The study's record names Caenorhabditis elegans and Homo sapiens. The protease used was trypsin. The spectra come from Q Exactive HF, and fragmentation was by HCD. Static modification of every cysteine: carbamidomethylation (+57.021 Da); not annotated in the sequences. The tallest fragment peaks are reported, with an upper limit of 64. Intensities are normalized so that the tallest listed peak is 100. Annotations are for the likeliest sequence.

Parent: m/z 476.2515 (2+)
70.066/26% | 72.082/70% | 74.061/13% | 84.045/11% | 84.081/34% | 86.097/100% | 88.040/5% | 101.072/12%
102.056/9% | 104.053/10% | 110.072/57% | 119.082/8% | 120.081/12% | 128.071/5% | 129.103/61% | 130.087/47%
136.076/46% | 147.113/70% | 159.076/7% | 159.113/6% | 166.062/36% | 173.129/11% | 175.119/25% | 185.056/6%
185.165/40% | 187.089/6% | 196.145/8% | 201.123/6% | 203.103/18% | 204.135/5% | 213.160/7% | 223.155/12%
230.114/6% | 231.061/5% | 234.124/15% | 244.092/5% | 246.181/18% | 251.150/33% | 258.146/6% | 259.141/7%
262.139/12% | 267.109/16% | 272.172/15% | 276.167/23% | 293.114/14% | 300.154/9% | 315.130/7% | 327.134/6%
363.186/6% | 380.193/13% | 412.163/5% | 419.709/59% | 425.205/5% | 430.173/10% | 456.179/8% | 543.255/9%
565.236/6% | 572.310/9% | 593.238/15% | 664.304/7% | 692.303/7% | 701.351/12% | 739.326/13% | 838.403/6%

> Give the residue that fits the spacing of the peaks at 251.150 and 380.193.
They sit 129.043 apart, and that matches glutamate (E) (residue mass 129.043).

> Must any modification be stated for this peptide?
The answer is no.

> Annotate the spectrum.
imm. L/I = 86.097; imm. V = 72.082; y1 = 147.113; y1-18 = 129.103; y6^2 = 419.709; imm. H = 110.072; y1-17 = 130.087; imm. Y = 136.076; imm. K-17 = 84.081; b2 = 251.150; y2 = 246.181; internal HE = 267.109; internal HEYY = 593.238; internal EY = 293.114; b3 = 380.193; a2 = 223.155; y5 = 701.351; imm. E-18 = 84.045; internal HEY = 430.173; b4 = 543.255; y4 = 572.310; imm. E = 102.056; internal EYY = 456.179; y6 = 838.403; internal YY = 327.134; internal HEY-18 = 412.163

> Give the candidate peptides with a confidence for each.
IHEYYVK 98%

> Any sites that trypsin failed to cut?
Zero.

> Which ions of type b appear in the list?
b2, b3 and b4.

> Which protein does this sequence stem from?
Arrestin C-terminal-like domain-containing protein (arrd-25, Q17624, Caenorhabditis elegans), residues 138 to 144; number of other genes with the same peptide: 3.

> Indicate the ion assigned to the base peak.
The ion at m/z 86.097 is imm. L/I, corresponding to the immonium ion of leucine or isoleucine.